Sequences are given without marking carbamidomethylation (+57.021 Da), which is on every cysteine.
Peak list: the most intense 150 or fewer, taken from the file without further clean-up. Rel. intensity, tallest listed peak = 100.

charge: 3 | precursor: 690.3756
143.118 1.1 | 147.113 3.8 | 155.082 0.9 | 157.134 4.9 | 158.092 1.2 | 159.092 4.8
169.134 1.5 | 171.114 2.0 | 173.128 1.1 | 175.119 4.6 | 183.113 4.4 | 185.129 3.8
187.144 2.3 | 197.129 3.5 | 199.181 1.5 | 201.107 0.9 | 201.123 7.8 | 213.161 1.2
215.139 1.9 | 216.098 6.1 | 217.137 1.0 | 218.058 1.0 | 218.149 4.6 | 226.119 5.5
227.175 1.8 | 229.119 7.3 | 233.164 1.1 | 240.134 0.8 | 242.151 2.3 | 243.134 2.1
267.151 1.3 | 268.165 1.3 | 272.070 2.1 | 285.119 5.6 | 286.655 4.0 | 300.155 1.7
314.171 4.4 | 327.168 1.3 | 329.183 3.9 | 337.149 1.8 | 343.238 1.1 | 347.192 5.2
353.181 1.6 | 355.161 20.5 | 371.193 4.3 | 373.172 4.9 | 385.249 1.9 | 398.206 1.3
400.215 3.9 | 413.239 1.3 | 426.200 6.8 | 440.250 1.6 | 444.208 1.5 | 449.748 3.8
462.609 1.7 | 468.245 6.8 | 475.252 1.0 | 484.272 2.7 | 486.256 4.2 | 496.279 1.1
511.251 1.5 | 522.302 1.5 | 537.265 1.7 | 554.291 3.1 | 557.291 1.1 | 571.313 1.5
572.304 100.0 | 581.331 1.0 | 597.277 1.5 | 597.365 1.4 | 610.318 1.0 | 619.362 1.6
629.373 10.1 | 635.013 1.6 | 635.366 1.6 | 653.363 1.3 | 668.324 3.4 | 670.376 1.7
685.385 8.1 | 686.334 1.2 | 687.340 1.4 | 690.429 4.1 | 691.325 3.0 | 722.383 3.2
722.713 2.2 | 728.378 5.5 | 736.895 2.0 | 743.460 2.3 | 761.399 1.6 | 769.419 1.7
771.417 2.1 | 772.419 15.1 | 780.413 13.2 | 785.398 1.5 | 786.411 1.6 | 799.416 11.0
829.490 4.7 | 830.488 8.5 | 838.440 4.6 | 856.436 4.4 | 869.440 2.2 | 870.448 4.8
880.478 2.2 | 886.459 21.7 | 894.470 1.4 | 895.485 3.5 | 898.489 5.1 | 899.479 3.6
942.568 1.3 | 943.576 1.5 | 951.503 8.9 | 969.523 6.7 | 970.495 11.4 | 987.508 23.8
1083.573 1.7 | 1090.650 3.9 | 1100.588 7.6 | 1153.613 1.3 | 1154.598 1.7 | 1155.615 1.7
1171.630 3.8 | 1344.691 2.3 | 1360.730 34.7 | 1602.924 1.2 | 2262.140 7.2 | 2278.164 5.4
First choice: LDGSIIEAVAITNSIPQEAK
Match confidence: 0.99
Monoisotopic mass: 2068.1052 Da; Bond coverage: 16 of 19; From protein: ribose-phosphate diphosphokinase (NEMVEDRAFT_v1g180130, A7RNC7); Organism: Nematostella vectensis; Measured neutral mass: 2068.105 Da
Explained peaks: 147.113 y1, 218.149 y2, 347.192 y3, 475.252 y4, 572.304 y5, 286.655 y5++, 685.385 y6, 772.419 y7, 886.459 y8, 987.508 y9, 1100.588 y10, 1171.630 y11, 229.119 b2, 373.172 b4, 486.256 b5, 728.378 b7, 799.416 b8, 898.489 b9, 969.523 b10, 329.183 y3-H2O, 554.291 y5-H2O, 869.440 y8-NH3, 970.495 y9-NH3, 1083.573 y10-NH3, 1153.613 y11-H2O, 1154.598 y11-NH3, 355.161 b4-H2O, 468.245 b5-H2O, 581.331 b6-H2O, 880.478 b9-H2O, 951.503 b10-H2O, 201.123 a2, 143.118 internal AV-CO, 157.134 internal AI-CO, 171.114 internal AV, 185.129 internal AI, 187.144 internal IT-CO, 197.129 internal IT-H2O, 199.181 internal II-CO, 215.139 internal IT, 216.098 internal TN, 226.119 internal PQ, 227.175 internal II, 242.151 internal AVA, 243.134 internal IE, 300.155 internal EAV, 314.171 internal IEA, 371.193 internal EAVA, 400.215 internal AITN, 413.239 internal IEAV, 426.200 internal PQEA

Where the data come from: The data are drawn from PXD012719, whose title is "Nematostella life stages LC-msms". In terms of species, the sample is from Nematostella vectensis. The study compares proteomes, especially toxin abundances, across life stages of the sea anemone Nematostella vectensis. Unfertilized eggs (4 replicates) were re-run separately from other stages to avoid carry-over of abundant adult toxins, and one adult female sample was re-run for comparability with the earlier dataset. The proteins underwent trypsin digestion. The data come from Q Exactive. Fragments with a clear isotope pattern were recalculated as singly charged ions.